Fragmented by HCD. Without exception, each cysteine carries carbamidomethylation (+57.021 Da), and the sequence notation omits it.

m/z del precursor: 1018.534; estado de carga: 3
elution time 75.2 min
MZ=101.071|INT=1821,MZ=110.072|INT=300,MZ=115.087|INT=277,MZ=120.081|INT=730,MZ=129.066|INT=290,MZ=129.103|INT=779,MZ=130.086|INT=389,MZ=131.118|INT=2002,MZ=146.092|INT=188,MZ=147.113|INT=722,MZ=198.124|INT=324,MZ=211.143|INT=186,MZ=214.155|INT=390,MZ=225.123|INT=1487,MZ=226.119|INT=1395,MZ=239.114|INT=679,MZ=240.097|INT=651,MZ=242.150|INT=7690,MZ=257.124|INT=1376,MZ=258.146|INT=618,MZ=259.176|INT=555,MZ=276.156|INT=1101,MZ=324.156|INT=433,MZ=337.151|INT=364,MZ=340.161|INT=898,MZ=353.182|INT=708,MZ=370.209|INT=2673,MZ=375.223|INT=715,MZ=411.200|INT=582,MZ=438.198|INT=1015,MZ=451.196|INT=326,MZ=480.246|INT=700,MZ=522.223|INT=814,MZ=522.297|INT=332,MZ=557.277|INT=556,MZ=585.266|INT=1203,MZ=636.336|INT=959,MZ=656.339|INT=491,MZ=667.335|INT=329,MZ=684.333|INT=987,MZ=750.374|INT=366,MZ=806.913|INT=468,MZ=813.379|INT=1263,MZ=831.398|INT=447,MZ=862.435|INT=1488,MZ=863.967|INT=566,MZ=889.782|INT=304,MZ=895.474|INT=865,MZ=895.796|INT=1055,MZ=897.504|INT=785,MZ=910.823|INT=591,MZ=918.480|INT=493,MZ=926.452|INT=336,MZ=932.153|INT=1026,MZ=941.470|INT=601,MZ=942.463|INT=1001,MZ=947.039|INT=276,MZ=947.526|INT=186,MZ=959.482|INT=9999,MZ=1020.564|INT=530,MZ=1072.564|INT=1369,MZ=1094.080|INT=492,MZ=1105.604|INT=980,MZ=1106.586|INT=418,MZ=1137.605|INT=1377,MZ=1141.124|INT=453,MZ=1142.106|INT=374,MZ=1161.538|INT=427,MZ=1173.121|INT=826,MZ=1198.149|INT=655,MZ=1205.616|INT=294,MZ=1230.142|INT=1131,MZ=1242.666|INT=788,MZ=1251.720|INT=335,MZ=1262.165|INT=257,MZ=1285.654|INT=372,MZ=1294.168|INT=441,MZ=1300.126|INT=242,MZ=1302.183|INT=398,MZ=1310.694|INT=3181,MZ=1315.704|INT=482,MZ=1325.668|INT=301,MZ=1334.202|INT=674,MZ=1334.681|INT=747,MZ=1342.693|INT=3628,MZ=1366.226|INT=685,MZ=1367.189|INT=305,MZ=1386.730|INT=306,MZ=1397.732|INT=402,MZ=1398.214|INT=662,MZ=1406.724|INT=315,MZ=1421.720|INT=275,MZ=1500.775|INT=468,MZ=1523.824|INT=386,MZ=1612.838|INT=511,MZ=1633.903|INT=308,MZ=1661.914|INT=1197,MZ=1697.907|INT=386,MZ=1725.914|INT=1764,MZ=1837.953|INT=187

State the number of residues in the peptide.
The peptide has 27 residues.

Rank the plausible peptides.
IQQPQNASM(ox)FVNRPALGILPPENFVEK
Reliability: 99%
Other contenders: none in contention

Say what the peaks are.
101.071	imm. Q
120.081	imm. F
129.103	y1-H2O
130.086	y1-NH3
147.113	y1
198.124	QP-CO internal
211.143	LP internal
214.155	a2
225.123	b2-NH3
226.119	QP internal
242.150	b2
257.124	QQ internal
258.146	y2-H2O
276.156	y2
324.156	PPE internal
340.161	PQN internal
353.182	b3-NH3
370.209	b3
375.223	y3
411.200	PQNA internal
438.198	PPEN internal
480.246	y8++
522.297	y4
585.266	PPENF internal
636.336	y5
684.333	PPENFV internal
862.435	y7
897.504	y16++
926.452	b17-NH3++
941.470	y8-H2O
942.463	y8-NH3
947.039	y17++
959.482	y8
1020.564	y18++
1072.564	y9
1094.080	y19++
1105.604	y20-CH4SO++
1137.605	y20++
1141.124	y21-CH4SO++
1161.538	b10
1173.121	y21++
1198.149	y22-CH4SO++
1230.142	y22++
1242.666	y11
1262.165	y23-CH4SO++
1285.654	y23-NH3++
1294.168	y23++
1310.694	y24-CH4SO++
1334.202	y24-NH3++
1342.693	y24++
1397.732	y25-H2O++
1398.214	y25-NH3++
1406.724	y25++
1523.824	y14
1661.914	y15-H2O

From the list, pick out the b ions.
b2, b3 and b10.

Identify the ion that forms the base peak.
m/z 959.482 is y8: the last 8 residues (PPENFVEK), charge 1+.

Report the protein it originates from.
4-aminobutyrate aminotransferase, mitochondrial (ABAT, P80404), residues 116 to 142.

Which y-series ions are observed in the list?
y1, y2, y3, y4, y5, y7, y8, y9, y11, y14, y16, y17, y18, y19, y20, y21, y22, y23, y24 and y25.